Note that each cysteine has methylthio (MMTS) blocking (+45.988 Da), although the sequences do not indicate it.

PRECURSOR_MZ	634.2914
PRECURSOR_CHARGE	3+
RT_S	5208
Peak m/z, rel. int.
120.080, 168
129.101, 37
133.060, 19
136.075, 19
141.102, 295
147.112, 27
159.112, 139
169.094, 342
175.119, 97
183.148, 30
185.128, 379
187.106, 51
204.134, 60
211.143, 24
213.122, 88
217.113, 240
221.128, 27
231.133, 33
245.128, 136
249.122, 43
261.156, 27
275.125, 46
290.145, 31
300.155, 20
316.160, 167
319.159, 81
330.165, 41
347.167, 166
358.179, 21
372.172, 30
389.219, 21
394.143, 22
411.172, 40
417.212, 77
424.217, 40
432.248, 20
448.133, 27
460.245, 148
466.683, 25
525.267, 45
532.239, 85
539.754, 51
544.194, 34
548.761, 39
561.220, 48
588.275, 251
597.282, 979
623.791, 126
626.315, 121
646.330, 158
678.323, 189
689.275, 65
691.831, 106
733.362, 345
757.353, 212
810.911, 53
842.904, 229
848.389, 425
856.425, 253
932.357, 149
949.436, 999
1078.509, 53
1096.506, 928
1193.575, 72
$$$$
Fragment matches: 147.112 = y1 | 261.156 = y2 | 424.217 = y3 | 525.267 = y4 | 626.315 = y5 | 757.353 = y6 | 856.425 = y7 | 448.133 = b4 | 561.220 = b5 | 689.275 = b6 | 932.357 = b8 | 129.101 = y1-H2O | 544.194 = b5-NH3 | 136.075 = immonium Y
ID: NPSCIQDQIVMTTYNK
Certainty: probable
Modifications: only the fixed ones
Molecular formula: C79H129N21O27S3
Calculated mass: 1899.8529 Da
Precursor mass error: -0.3 ppm
Cleavages seen: 11 of 15
From protein: Uncharacterized protein (POCTA_138.1.T0710179, A0A8S1VPL6)
Position in protein: 191-206
Order not fixed by the main ion series: N1-C4, D7-Q8

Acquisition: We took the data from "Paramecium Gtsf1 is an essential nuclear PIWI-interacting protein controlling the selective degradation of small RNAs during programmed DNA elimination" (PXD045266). The sample originates from Paramecium triaurelia. Experimental condition: strain: 51; material: whole cells; time: about 1.5 h before onset of autogamy; extract: anti-FLAG immunoprecipitation. Protease: trypsin. The mass spectrometer was LTQ Orbitrap Elite.